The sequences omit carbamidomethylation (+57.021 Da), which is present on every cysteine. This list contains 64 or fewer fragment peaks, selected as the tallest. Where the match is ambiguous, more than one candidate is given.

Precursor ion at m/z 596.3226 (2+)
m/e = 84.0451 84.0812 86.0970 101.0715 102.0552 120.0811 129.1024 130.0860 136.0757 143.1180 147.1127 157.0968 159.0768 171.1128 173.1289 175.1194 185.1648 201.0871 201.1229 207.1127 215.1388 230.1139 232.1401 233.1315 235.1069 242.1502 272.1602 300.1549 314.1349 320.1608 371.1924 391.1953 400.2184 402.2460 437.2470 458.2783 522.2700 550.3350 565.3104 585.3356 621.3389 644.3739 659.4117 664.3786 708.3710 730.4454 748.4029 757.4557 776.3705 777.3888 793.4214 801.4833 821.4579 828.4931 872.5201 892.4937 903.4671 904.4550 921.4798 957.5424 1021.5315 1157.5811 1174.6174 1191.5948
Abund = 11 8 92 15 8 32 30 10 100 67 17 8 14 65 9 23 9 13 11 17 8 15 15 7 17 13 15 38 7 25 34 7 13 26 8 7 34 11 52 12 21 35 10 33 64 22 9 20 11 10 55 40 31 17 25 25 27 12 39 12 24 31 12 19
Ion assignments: 84.0451 E-H2O immonium, 86.0970 L/I immonium, 102.0552 E immonium, 143.1180 a2, 171.1128 b2, 175.1194 y1, 272.1602 a3, 300.1549 b3, 371.1924 b4, 522.2700 y4, 621.3389 y5, 644.3739 y6-CH4SO, 708.3710 y6, 757.4557 y7-CH4SO, 821.4579 y7, 828.4931 y8-CH4SO, 892.4937 y8, 957.5424 y9-CH4SO, 1021.5315 y9
Peptide: AVEALSVSLM(ox)R (0.99)
Modified residues: oxidation on M10
Formula: C50H90N14O17S
Calculated monoisotopic mass: 1190.6329 Da
Precursor error: -1.9 ppm
Cleavages seen: 7 of 10
Precursor neutral mass: 1190.631 Da

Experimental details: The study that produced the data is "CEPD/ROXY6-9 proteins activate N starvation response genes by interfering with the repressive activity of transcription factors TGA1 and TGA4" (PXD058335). The analysed material came from Arabidopsis thaliana. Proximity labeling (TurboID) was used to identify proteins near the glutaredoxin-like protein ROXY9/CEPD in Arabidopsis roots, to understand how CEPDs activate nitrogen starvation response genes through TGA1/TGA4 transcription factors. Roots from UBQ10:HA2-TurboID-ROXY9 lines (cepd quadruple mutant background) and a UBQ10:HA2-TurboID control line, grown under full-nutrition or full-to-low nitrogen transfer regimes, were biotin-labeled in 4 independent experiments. The sample: strain: Col-0; material: root; treatment: biotin 150 µM, 1 h; extract: streptavidin pull-down of biotinylated proteins. Digestion protease: trypsin. The data come from Q Exactive HF. Processing: isotope clusters collapsed and converted to charge 1; other peaks left as measured.